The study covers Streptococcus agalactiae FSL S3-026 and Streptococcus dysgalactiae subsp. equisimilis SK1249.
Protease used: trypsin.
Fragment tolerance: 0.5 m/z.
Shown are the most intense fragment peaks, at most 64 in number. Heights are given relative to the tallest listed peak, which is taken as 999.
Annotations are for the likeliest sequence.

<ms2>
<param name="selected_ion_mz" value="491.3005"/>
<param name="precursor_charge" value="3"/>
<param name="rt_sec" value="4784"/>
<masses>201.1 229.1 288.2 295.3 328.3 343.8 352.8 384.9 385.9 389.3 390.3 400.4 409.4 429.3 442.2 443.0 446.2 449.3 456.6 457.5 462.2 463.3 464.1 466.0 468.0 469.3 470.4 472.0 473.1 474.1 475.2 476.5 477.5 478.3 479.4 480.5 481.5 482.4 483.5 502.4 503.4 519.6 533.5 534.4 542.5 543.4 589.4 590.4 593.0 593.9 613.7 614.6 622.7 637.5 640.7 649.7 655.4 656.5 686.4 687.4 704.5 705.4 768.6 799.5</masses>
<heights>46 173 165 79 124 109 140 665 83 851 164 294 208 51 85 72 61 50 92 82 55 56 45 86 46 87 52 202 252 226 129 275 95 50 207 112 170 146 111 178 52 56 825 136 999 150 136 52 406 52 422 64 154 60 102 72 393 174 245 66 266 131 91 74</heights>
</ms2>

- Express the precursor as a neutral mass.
  In daltons, 1470.880, from (m/z − 1.00728) × 3.

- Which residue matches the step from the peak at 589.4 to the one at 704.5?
  The distance between the peaks is 115.1, which fits the residue mass of aspartate (D), 115.0.

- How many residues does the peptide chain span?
  It contains 13 residues.

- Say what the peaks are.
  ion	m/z
a2	201.1
b2	229.1
y2	288.2
y5^2	295.3
b6^2 or b3	328.3
y6^2	352.8
b7^2	384.9
y3	389.3
y3 iso1	390.3
y7^2	409.4
b4	429.3
b8^2	442.2
y8^2	466.0
y4	502.4
y4 iso1	503.4
b10-H2O^2	533.5
b10^2	542.5
y5	589.4
y5 iso1	590.4
b11^2	593.0
y11^2	622.7
b6-H2O	637.5
b6	655.4
b6 iso1	656.5
y6	704.5
y6 iso1	705.4
b7	768.6
y7-H2O	799.5

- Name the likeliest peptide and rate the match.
  VEVTILIDSITLR 90%

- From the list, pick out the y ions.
  y2, y3, y4, y5, y6, y7, y8 and y11.

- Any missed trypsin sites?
  Count: 0.